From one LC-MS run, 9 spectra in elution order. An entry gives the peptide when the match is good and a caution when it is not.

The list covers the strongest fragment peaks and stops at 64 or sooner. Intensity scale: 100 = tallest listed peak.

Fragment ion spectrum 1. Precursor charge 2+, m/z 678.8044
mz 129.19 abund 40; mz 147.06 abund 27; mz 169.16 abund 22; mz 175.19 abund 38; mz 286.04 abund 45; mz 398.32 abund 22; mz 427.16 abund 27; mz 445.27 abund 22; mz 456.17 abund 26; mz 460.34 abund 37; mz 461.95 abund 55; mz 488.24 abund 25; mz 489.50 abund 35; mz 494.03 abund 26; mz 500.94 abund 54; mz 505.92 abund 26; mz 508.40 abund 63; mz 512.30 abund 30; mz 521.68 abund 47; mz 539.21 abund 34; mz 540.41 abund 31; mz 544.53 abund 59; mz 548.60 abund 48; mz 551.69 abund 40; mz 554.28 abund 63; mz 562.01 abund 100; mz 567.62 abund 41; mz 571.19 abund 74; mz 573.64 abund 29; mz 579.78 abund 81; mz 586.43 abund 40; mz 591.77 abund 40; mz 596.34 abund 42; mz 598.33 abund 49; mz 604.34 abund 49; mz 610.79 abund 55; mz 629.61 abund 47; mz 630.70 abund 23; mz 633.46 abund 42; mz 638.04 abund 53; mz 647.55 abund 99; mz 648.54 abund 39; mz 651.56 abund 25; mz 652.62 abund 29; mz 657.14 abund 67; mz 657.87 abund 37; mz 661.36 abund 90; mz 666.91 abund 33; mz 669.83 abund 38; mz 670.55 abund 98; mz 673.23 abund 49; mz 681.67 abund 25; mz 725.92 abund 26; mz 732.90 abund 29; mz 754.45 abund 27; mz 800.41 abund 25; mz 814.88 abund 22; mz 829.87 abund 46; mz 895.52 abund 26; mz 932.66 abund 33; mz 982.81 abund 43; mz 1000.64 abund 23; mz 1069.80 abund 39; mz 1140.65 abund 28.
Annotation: none
Ranked matches: no confident match

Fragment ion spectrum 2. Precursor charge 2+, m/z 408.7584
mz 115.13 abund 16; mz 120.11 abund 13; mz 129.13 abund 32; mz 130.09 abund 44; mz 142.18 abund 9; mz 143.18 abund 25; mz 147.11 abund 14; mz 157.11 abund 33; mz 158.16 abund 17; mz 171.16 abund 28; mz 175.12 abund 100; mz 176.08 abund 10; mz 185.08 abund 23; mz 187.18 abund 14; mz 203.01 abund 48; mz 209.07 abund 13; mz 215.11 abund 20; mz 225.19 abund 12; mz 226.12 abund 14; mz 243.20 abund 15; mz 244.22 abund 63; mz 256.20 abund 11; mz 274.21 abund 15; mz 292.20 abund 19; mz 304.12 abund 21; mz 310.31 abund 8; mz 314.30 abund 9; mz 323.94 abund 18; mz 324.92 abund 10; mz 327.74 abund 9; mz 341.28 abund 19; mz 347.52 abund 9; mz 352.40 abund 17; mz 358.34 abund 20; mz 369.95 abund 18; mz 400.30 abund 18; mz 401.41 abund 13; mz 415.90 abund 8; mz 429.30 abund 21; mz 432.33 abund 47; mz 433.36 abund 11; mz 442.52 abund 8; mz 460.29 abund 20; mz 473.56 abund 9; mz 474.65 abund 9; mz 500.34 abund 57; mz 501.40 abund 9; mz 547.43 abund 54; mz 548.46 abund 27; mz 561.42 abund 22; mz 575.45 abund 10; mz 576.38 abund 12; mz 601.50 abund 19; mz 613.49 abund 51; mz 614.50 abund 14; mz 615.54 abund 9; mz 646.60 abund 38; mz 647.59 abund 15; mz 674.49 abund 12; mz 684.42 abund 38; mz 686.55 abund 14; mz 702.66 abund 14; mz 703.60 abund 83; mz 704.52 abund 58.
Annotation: 147.11 is y1, 244.22 is y2, 547.43 is y4, 274.21 is y4(2+), 646.60 is y5, 323.94 is y5(2+), 703.60 is y6, 352.40 is y6(2+), 171.16 is b2, 129.13 is y1-H2O, 143.18 is a2, 120.11 is imm F, 647.59 is y5 isotope
Ranked matches:
1. IGVFRPK (0.90)

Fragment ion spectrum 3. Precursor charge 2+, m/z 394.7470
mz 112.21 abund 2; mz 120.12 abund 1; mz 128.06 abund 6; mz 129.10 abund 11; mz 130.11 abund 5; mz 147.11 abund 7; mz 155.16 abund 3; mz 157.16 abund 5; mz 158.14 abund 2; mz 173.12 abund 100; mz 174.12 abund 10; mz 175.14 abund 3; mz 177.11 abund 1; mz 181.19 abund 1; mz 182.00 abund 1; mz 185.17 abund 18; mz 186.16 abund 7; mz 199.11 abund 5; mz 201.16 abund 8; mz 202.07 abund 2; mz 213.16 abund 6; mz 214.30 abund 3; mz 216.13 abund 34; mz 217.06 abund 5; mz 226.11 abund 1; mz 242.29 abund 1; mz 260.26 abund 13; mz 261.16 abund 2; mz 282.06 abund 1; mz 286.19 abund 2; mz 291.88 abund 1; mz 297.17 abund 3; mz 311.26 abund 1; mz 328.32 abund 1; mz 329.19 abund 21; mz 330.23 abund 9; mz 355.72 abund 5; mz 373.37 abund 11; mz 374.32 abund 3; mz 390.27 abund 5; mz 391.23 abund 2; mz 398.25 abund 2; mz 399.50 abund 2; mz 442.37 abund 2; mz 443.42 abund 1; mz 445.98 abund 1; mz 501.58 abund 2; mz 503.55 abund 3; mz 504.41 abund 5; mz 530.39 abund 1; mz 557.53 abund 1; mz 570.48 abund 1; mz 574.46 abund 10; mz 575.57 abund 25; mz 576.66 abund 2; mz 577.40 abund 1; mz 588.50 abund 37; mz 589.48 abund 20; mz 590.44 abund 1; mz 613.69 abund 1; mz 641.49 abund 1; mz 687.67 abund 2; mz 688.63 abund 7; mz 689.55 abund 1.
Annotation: 147.11 is y1, 373.37 is y3, 588.50 is y5, 201.16 is b2, 129.10 is y1-H2O, 173.12 is a2, 260.26 is y2 or a3, 374.32 is y3 isotope
Ranked matches:
1. TVSQILK (0.95)

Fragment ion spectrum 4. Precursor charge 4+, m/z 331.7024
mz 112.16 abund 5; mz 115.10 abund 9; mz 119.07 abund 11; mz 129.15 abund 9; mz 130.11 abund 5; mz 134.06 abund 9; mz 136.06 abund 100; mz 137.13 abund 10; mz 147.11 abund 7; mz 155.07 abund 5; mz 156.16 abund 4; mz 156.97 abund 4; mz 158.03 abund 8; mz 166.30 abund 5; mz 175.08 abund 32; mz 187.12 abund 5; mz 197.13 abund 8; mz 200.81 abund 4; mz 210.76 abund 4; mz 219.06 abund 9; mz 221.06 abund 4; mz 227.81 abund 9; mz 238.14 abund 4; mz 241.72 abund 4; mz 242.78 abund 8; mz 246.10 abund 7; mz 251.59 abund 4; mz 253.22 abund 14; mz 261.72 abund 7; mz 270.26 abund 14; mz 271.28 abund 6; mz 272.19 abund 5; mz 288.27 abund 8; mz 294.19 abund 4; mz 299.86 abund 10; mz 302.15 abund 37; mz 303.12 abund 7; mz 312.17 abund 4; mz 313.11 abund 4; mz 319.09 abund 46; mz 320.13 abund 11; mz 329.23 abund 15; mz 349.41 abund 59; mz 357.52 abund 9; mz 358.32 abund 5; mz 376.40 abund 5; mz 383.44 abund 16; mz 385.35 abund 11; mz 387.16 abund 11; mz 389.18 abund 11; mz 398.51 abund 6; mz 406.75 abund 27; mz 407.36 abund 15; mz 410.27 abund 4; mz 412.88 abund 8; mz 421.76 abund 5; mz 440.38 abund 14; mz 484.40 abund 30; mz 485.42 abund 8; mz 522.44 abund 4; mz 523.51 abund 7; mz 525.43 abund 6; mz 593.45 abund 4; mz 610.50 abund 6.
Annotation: 175.08 is y1, 329.23 is y3, 299.86 is y5(2+), 357.52 is y6(2+), 270.26 is b2, 136.06 is b2(2+), 383.44 is b3, 253.22 is b2-NH3
Ranked matches:
1. IRLVEDRIPGR (0.85)

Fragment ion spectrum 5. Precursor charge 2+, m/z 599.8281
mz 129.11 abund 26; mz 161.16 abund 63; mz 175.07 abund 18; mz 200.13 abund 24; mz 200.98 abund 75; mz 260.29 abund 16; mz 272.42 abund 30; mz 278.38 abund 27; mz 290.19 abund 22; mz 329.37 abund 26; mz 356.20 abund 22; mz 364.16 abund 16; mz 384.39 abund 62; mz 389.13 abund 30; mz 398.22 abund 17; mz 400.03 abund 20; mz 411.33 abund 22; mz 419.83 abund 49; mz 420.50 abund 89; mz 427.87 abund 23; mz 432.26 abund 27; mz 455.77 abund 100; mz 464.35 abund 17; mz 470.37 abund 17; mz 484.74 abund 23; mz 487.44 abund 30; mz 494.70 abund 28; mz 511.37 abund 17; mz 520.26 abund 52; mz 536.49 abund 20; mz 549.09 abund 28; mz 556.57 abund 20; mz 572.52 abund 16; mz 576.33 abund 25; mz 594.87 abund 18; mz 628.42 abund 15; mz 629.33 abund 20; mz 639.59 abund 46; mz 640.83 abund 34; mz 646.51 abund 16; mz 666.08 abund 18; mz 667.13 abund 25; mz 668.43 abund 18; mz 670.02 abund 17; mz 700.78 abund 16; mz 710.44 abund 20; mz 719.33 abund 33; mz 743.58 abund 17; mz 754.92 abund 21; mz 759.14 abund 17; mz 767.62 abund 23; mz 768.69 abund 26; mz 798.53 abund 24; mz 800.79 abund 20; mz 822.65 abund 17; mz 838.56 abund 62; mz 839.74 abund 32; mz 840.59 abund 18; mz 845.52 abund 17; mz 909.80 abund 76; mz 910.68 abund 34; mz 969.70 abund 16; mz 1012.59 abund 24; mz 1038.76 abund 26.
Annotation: 161.16 is y2, 290.19 is y3, 432.26 is y5, 398.22 is b4, 511.37 is b5, 639.59 is b6, 710.44 is b7, 767.62 is b8, 384.39 is b8(2+), 838.56 is b9, 419.83 is b9(2+), 909.80 is b10, 1038.76 is b11, 129.11 is a1, 839.74 is b9 isotope, 910.68 is b10 isotope
Ranked matches:
1. RIGALQAGAAEAA (0.65)

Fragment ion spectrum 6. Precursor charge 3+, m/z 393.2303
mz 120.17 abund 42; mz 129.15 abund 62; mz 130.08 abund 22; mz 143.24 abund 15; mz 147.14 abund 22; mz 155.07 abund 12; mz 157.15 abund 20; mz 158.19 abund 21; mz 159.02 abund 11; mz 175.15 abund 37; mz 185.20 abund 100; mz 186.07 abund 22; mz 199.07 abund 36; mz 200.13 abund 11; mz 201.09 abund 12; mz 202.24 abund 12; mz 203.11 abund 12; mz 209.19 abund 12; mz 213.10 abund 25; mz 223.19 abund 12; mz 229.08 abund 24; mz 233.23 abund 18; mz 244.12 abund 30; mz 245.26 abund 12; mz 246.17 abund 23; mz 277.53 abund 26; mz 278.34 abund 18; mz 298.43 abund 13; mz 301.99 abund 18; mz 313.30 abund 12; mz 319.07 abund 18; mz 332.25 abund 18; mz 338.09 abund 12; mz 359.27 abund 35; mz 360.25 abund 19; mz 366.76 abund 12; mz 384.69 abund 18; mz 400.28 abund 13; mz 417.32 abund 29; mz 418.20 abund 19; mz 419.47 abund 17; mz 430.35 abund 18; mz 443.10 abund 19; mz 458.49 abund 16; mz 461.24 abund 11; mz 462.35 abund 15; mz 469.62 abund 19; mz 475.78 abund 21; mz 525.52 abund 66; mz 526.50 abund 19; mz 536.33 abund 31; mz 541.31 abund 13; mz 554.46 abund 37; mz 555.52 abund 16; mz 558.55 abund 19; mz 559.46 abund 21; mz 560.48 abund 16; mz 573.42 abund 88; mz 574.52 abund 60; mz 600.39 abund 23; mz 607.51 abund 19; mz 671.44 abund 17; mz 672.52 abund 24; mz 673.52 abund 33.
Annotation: 175.15 is y1, 417.32 is y5, 554.46 is y6, 419.47 is y9(2+), 475.78 is y10(2+), 129.15 is b2, 525.52 is y11(2+) or b6, 555.52 is y6 isotope
Ranked matches:
1. AGVLALVHGAGGR (0.50)

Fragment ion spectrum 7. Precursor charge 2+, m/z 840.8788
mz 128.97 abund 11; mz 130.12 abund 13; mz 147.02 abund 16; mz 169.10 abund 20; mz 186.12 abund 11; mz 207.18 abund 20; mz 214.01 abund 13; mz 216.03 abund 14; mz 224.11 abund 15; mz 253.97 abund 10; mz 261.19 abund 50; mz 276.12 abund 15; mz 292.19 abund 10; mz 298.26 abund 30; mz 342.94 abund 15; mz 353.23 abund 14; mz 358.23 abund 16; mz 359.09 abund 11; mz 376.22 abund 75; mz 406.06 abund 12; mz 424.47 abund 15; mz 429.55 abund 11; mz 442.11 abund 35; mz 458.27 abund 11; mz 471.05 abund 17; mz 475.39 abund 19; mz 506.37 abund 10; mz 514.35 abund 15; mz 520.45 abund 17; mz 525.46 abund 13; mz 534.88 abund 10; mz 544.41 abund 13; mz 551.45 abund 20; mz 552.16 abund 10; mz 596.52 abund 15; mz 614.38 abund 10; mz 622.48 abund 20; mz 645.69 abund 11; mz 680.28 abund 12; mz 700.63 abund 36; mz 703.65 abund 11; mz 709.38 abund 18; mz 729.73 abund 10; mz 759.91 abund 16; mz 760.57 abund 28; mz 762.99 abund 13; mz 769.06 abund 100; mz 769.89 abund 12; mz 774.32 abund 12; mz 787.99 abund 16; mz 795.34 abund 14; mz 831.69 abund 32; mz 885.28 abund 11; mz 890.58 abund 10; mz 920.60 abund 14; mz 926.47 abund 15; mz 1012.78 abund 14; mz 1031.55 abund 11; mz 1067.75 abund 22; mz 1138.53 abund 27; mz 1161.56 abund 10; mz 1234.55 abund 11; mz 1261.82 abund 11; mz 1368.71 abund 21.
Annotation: none
Ranked matches: no confident match

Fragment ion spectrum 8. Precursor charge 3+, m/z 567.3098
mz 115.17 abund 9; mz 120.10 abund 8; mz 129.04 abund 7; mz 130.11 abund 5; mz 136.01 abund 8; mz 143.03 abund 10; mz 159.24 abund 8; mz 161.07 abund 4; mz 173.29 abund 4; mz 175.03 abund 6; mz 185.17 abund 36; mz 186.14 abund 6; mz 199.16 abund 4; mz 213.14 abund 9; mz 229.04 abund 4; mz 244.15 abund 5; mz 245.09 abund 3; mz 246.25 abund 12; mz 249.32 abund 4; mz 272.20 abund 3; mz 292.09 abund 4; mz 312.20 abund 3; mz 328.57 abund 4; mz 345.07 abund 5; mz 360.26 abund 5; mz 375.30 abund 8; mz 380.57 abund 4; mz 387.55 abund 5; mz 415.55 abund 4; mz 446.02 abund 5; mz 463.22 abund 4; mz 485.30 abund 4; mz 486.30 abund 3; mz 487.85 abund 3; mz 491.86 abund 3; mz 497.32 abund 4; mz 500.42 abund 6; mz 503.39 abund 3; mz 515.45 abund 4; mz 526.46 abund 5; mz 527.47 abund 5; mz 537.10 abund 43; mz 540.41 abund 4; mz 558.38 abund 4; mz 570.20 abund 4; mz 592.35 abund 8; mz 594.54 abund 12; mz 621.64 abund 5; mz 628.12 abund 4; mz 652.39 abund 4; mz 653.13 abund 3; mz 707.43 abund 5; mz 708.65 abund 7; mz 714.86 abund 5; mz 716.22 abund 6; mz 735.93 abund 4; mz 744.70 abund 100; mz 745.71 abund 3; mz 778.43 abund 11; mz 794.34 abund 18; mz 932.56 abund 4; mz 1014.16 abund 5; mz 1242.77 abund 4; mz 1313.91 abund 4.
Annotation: 175.03 is y1, 246.25 is y2, 375.30 is y3, 537.10 is y9(2+), 594.54 is y10(2+), 744.70 is y13(2+), 794.34 is y14(2+), 213.14 is b2, 185.17 is a2, 120.10 is imm F
Ranked matches:
1. IVGQDDPFRALLEAR (0.95)

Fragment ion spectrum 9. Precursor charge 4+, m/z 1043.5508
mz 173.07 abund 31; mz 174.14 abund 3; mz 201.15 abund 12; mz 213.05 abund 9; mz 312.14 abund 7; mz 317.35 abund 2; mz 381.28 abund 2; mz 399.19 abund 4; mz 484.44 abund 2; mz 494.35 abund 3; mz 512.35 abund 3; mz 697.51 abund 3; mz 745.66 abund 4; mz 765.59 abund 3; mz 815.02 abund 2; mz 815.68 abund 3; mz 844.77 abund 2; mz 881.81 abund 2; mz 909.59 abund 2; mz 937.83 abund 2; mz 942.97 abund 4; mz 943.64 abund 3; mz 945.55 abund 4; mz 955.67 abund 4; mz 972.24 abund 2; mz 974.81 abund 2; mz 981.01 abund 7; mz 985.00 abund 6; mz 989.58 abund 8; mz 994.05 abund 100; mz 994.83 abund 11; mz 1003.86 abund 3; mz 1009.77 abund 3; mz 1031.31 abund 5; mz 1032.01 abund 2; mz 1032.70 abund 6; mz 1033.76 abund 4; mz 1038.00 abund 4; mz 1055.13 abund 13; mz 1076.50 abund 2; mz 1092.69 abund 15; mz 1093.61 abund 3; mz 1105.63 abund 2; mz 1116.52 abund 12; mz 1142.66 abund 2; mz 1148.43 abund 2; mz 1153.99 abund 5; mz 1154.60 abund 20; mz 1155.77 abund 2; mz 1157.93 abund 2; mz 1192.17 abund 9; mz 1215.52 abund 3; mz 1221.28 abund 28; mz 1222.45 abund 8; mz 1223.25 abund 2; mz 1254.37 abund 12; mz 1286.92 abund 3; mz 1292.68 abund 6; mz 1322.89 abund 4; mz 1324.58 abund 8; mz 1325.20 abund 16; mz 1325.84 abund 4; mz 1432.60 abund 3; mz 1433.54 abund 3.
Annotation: 317.35 is y3, 745.66 is y7, 945.55 is y9, 1032.70 is y10, 1286.92 is y24(2+), 1092.69 is y31(3+), 1324.58 is y38(3+), 201.15 is b2, 494.35 is b5-H2O, 1055.13 is b21-H2O(2+), 173.07 is a2, 1033.76 is y10 isotope
Ranked matches:
1. TVPDVSLNALANLGYAEGGFHRPVYPGETLSTVSEVIGLK (0.90)

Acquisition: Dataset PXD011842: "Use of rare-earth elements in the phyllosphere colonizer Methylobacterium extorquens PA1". The sample was prepared from Methylorubrum extorquens PA1. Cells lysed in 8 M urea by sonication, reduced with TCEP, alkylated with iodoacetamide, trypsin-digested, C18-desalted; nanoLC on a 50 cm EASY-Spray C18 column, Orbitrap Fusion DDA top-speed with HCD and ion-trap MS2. Recorded for this sample: strain: PA1; material: bacterial cells. Digestion enzyme: trypsin. The fragmentation method was HCD, and the measurements were made on Orbitrap Fusion. Fragment m/z values are accurate only to about 0.5.